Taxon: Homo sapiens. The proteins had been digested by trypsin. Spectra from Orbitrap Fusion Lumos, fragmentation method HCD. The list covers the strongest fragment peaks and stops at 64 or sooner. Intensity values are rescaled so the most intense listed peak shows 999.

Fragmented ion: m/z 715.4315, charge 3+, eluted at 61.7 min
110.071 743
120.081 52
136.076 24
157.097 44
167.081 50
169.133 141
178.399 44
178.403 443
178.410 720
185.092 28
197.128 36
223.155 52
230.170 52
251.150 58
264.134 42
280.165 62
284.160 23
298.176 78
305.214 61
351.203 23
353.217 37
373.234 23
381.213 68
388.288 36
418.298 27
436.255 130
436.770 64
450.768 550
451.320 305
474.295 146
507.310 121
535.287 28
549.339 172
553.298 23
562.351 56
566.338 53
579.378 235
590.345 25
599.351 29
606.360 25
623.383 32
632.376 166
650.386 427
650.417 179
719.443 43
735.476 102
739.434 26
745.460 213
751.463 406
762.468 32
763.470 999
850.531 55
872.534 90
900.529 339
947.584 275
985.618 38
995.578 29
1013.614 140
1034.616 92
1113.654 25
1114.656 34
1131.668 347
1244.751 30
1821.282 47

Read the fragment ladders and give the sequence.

Taking the precursor at m/z 715.4315 with its charge of 3+, we get a neutral mass of 2143.273 Da.

y series | from C-terminus | start H2O + H+ (19.018):
y1 451.320: +432.302 = K(+304.21)
y2 579.378: +128.058 = Q
y3 650.417: +71.039 = A
y4 751.463: +101.046 = T
y5 850.531: +99.068 = V
y6 947.584: +97.053 = P
y7 1034.616: +87.032 = S
y8 1131.668: +97.052 = P
y9 1244.751: +113.083 = L/I
From the last y ion to the whole peptide (MH+): 899.53 = a stretch that the mass alone does not identify

Reading the b ions from the N-terminus, with a proton (1.007) as the start:
b1 436.255: +435.248 = M with the terminal +304.21
b2 549.339: +113.084 = L/I
b3 650.386: +101.047 = T
b4 763.470: +113.084 = L/I
b5 900.529: +137.059 = H
b6 1013.614: +113.085 = L/I

The matching peptide is [+304.2071]-MITIHLPSPVTAQK[+304.2071]; 2143.268 Da is its calculated mass. The masses do not tell L from I, so that choice is not read from the ladders.

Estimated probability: 0.99
Assignments: Imm-H 110.071, int(PS-CO) 157.097, int(PS-H2O) 167.081, int(PV-CO) 169.133, int(PS) 185.092, int(PV) 197.128, int(IH-CO) 223.155, int(IH) 251.150, int(LPS-H2O) 280.165, int(SPV) 284.160, int(LPS) 298.176, whole tag 305.214, int(PSPV) 381.213, b1 436.255, b5 2+ 450.768, y1 451.320, y6 2+ 474.295, b6 2+ 507.310, b2 549.339, int(PSPVTA) 553.298, y2-NH3 562.351, y8 2+ 566.338, y2 579.378, b8-H2O 2+ 590.345, b8 2+ 599.351, b3-H2O 632.376, b3 650.386, y3 650.417, a4 735.476, y11-NH3 2+ 739.434, b4-H2O 745.460, y4 751.463, b4 763.470, y5 850.531, a5 872.534, b5 900.529, y6 947.584, a6 985.618, b6 1013.614, y7 1034.616, y8-H2O 1113.654, y8-H2O isotope 1114.656, y8 1131.668, y9 1244.751